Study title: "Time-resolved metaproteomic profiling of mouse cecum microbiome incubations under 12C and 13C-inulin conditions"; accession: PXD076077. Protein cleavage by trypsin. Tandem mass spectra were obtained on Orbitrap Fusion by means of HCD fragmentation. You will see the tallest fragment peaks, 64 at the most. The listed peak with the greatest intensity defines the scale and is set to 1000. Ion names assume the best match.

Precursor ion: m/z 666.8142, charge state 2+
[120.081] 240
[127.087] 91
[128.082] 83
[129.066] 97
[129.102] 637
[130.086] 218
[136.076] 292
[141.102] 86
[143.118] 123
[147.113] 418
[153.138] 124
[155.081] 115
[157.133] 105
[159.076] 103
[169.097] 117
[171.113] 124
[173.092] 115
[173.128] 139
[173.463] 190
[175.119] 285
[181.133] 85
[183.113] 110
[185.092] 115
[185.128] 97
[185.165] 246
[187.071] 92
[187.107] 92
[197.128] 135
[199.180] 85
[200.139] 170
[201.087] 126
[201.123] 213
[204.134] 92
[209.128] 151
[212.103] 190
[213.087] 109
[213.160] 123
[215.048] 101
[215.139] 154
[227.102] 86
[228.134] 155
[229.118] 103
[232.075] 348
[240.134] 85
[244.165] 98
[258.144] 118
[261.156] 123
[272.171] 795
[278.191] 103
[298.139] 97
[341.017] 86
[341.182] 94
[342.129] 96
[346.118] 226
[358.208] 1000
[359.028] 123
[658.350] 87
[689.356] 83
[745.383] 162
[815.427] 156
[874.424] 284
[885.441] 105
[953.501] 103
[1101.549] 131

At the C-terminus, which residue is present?
Lysine, K.

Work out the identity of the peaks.
| m/z | ion |
|---|---|
| 147.113 | y1 +K |
| 261.156 | y2 +N |
| 358.208 | y3 +P |
| 658.350 | y7 |
| 745.383 | y8 +S |
| 874.424 | y9 +E |
| 1101.549 | y11 +NI |
| 232.075 | b2 +AC[+57.0215] |
| 346.118 | b3 +N |
| 129.102 | y1-H2O |
| 130.086 | y1-NH3 |
| 341.182 | y3-NH3 |

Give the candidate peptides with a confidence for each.
AC[+57.0215]NIESGSGVPNK
Estimated probability: 99%
Other contenders: -

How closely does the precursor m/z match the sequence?
That is an error of -0.1 ppm, since the calculated m/z is 666.8143.